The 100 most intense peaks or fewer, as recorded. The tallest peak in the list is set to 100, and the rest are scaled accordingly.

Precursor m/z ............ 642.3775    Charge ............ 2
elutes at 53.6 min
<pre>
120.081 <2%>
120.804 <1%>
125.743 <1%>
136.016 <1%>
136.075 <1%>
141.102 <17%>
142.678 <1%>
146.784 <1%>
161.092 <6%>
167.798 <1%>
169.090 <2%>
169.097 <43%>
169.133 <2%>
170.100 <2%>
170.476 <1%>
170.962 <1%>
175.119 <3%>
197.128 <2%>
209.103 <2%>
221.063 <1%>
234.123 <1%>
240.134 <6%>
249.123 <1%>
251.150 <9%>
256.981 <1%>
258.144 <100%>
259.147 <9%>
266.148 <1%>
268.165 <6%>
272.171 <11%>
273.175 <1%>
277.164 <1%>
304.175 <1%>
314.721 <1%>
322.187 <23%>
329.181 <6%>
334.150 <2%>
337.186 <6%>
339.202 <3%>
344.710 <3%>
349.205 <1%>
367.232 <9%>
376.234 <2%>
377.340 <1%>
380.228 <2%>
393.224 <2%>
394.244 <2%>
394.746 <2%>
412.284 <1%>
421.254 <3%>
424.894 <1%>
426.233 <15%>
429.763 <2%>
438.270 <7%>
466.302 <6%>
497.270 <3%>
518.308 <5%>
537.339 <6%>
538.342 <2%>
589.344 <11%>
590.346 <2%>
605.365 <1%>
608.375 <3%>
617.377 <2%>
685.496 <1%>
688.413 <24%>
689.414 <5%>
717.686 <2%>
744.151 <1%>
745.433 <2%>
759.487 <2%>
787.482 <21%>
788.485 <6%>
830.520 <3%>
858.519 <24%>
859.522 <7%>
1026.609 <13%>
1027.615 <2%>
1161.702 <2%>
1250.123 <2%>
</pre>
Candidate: LHAPVAVVAPAPAA 99%
Molecular formula: C60H98N16O15
Calculated mass: 1282.7398 Da
Error: +0.5 ppm
Species: Candidatus Thiodictyon
Specificity: one end was not made by the enzyme
Order taken from the database: L1-H2, P4-V5
Fragment matches:
- 161.092: y2+ +AA
- 258.144: y3+ +P
- 329.181: y4+ +A
- 426.233: y5+ +P
- 497.270: y6+ +A
- 251.150: b2+ +LH
- 322.187: b3+ +A
- 518.308: b5+ +PV
- 589.344: b6+ +A
- 688.413: b7+ +V
- 344.710: b7++
- 787.482: b8+ +V
- 394.244: b8++
- 858.519: b9+ +A
- 429.763: b9++
- 1026.609: b11+ +PA
- 240.134: y3-H2O+
- 304.175: b3-H2O+
- 759.487: a8+
- 830.520: a9+
- 141.102: internal AP-CO
- 169.097: internal AP
- 169.133: internal PV-CO
- 197.128: internal PV
- 209.103: internal HA
- 266.148: internal PAP
- 268.165: internal APV
- 337.186: internal APAP
- 339.202: internal APVA
- 367.232: internal PVAV
- 466.302: internal PVAVV
- 537.339: internal PVAVVA
- 170.100: internal AP 13C
- 259.147: y3+ 13C
- 538.342: internal PVAVVA 13C
- 590.346: b6+ 13C
- 689.414: b7+ 13C
- 788.485: b8+ 13C
- 859.522: b9+ 13C
- 1027.615: b11+ 13C

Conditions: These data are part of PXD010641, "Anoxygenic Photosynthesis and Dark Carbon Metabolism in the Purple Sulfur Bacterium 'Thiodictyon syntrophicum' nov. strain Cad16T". Origin (species): Candidatus Thiodictyon syntrophicum str. Cad16. Sample conditions: strain: Cad16T; genome: GCA_002813775.1; material: cells from in situ dialysis bag culture; medium: autotrophic Pfennig's medium II; setting: Lake Cadagno chemocline, in situ. Proteins were cut into peptides with trypsin. Instrument = Q Exactive; fragmentation = HCD.